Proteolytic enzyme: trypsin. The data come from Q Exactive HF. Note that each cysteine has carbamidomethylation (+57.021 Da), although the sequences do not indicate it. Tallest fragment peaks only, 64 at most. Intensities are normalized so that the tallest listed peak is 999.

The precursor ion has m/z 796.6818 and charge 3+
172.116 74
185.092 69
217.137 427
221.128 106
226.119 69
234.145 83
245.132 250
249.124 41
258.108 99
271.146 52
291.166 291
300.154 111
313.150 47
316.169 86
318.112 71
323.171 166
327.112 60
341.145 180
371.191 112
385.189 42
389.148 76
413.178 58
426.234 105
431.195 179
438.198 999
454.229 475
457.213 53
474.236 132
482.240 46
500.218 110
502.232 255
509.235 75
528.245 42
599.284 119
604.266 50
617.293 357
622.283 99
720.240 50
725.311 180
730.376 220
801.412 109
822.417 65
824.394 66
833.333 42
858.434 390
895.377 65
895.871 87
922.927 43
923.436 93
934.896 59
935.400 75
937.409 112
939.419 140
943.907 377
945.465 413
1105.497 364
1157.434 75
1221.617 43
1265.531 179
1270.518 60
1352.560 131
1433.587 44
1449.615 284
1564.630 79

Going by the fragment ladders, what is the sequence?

The precursor appears at m/z 796.6818 with charge 3+; its neutral mass is 2387.024 Da.

The y-ion series, read from the C-terminus, with a start of 19.018 (water plus a proton):
y2 234.145: +215.127 = a gap that fits K + S (order open)
y3 291.166: +57.021 = G
y4 454.229: +163.063 = Y
y5 617.293: +163.064 = Y
y6 730.376: +113.083 = L/I
y7 801.412: +71.036 = A
y8 858.434: +57.022 = G
y9 945.465: +87.031 = S
y10 1105.497: +160.032 = C(+57.02)
y11 1265.531: +160.034 = C(+57.02)
y12 1352.560: +87.029 = S
y13 1449.615: +97.055 = P
y14 1564.630: +115.015 = D
MH+ - last y ion: 823.40 = a stretch that the mass alone does not identify

b-ion ladder, read starting at the N-terminus, from a single proton (1.007):
b2 245.132: +244.125 = a gap that fits F + P, or L/I + M (order open)
b3 316.169: +71.037 = A
b4 431.195: +115.026 = D
b5 502.232: +71.037 = A
b6 599.284: +97.052 = P
b8 824.394: +225.110 = a gap that fits P + Q (order open)
b9 939.419: +115.025 = D

That gives {244.125}ADAP{225.110}DPSCCSGALYYG{215.127}; these steps do not settle the rest. Read L as L or I.

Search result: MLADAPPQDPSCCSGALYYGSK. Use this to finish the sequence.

ML weighs 244.125, for the gap of 244.125.
PQ weighs 225.111, for the gap of 225.110.
SK weighs 215.127, for the gap of 215.127.
The peptide's calculated mass is 2387.023 Da.

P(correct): 0.99
Identified fragments:
internal PPQD 438.198
y(4) 454.229
a(2) 217.137
y(9) 945.465
y(8) 858.434
y(17)++ 943.907
y(10) 1105.497
y(5) 617.293
y(3) 291.166
y(13) 1449.615
b(5) 502.232
b(2) 245.132
y(6) 730.376
y(13)++ 725.311
internal PQD 341.145
b(4) 431.195
y(11) 1265.531
internal PPQ 323.171
b(9) 939.419
a(5) 474.236
y(12) 1352.560
b(6) 599.284
internal LADA 371.191
internal LAD 300.154
y(7) 801.412
internal PPQDPS 622.283
internal ADA 258.108
y(16)++ M+1 895.871
b(3) 316.169
y(2) 234.145
y(14) 1564.630
y(17)-NH3++ 935.400
internal PS 185.092
internal PQ 226.119
b(8) 824.394
y(16)++ 895.377
y(17)-H2O++ 934.896